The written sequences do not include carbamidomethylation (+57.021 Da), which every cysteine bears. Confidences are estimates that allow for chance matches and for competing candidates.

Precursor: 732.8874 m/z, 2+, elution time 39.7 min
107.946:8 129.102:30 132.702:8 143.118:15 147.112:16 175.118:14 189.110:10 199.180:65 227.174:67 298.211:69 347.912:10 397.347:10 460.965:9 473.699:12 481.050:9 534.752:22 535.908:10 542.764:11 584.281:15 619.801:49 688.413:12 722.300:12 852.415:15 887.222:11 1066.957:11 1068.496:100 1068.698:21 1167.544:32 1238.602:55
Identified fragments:
  1068.50 y9
  298.21 b3
  227.17 b2
  199.18 a2
  1238.60 y11
  619.80 y11++
  1167.54 y10
  129.10 y1-H2O
  534.75 y9++
  147.11 y1
  852.42 y7
  584.28 y10++
Hits:
1) LLAVSEENNYGKK 90%
PTMs: none
Theoretical neutral mass: 1463.7620 Da
Mass error: -1.2 ppm
Intensity explained: 74%
Cleavages seen: 5 of 12
Stretches of unproven order: S5-E6, E7-K12

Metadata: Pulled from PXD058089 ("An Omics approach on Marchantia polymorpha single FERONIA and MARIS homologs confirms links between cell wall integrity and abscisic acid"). Organism: Marchantia polymorpha. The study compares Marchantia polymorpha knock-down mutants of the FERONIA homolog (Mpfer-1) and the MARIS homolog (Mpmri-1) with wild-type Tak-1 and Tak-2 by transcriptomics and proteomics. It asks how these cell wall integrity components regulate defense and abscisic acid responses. Conditions of this sample: run type: fraction series; material: thallus with rhizoids; pooled conditions: Tak-1, Tak-2, Mpfer-1, Mpmri-1; extract: strong cation exchange fractionation; fraction: SCX fraction 8. Enzymatic digestion was performed using trypsin. Acquisition details: instrument Q Exactive Plus, fragmentation HCD.